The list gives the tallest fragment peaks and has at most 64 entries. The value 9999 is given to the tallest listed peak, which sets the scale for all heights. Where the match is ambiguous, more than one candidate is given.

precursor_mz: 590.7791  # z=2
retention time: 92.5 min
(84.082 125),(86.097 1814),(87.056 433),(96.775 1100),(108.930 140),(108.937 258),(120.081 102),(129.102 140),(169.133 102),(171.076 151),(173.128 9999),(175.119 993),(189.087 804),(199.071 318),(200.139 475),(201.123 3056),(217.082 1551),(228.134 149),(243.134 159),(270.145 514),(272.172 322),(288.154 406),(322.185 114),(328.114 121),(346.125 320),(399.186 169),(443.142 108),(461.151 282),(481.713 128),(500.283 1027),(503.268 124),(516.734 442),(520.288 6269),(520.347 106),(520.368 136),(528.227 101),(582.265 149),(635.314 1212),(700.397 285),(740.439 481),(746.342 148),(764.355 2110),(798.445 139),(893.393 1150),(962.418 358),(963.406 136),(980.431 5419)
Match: SLSEEDPTFR (firm)
Error: +2.4 ppm
Bond coverage: 7 of 9
Cleavage: one end was not made by the enzyme
Order taken from the database: S1-L2, P7-T8
What each peak is:
(84.082 125) <unassigned>,(86.097 1814) <imm L/I>,(87.056 433) <unassigned>,(96.775 1100) <unassigned>,(108.930 140) <unassigned>,(108.937 258) <unassigned>,(120.081 102) <imm F>,(129.102 140) <unassigned>,(169.133 102) <unassigned>,(171.076 151) <unassigned>,(173.128 9999) <a2>,(175.119 993) <y1>,(189.087 804) <int SE-28>,(199.071 318) <int SE-18>,(200.139 475) <unassigned>,(201.123 3056) <b2>,(217.082 1551) <int SE>,(228.134 149) <unassigned>,(243.134 159) <unassigned>,(270.145 514) <b3-18>,(272.172 322) <unassigned>,(288.154 406) <b3>,(322.185 114) <y2>,(328.114 121) <int SEE-18>,(346.125 320) <int SEE>,(399.186 169) <b4-18>,(443.142 108) <unassigned>,(461.151 282) <int SEED>,(481.713 128) <y8-18^2>,(500.283 1027) <unassigned>,(503.268 124) <unassigned>,(516.734 442) <unassigned>,(520.288 6269) <y4>,(520.347 106) <unassigned>,(520.368 136) <unassigned>,(528.227 101) <b5-18>,(582.265 149) <precursor-17^2>,(635.314 1212) <y5>,(700.397 285) <unassigned>,(740.439 481) <unassigned>,(746.342 148) <y6-18>,(764.355 2110) <y6>,(798.445 139) <unassigned>,(893.393 1150) <y7>,(962.418 358) <y8-18>,(963.406 136) <y8-17>,(980.431 5419) <y8>

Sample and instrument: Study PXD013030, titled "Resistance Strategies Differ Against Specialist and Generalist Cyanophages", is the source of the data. Sample conditions: organism: Synechococcus; treatment: cyanophage infection. The sample was digested using trypsin. Spectra were acquired by HCD fragmentation; the instrument was Q Exactive.